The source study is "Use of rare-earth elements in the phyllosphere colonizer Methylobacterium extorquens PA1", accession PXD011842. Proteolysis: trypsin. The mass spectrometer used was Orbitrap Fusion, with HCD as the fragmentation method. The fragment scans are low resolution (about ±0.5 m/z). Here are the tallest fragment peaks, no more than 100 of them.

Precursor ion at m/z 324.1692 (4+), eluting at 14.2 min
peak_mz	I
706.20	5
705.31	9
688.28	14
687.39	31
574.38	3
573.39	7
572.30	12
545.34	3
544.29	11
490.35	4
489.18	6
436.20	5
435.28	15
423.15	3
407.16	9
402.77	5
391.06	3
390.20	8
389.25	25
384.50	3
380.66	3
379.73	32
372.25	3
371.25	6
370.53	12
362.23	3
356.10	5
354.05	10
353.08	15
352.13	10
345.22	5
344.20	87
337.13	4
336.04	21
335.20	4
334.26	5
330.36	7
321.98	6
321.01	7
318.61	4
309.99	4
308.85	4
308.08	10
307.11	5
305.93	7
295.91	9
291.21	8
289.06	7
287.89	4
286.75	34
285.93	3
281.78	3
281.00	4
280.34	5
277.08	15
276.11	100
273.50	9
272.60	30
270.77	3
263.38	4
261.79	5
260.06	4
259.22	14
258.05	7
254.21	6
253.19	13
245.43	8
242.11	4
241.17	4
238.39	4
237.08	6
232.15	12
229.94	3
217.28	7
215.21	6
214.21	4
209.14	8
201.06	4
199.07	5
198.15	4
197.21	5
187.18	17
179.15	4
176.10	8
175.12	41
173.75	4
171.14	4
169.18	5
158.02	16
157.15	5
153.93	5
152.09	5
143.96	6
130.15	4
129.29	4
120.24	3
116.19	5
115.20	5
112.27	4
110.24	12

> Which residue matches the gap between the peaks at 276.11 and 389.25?
Observed difference: 113.14. Matching residue: leucine or isoleucine (L/I). Residue mass: 113.08.

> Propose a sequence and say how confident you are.
#1 ESHVHDVTITR (confidence 0.99)

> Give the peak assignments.
175.12 -> y1+, 276.11 -> y2+, 389.25 -> y3+, 295.91 -> b5++, 705.31 -> b6+, 158.02 -> y1-NH3+, 336.04 -> b3-H2O+, 353.08 -> b6++ or y6++, 572.30 -> b5-H2O+ or y5-NH3+, 110.24 -> immonium H, 390.20 -> y3+ isotope, 706.20 -> b6+ isotope

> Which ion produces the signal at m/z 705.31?
That peak, m/z 705.31, is b6+: the first 6 residues (ESHVHD), charge 1+.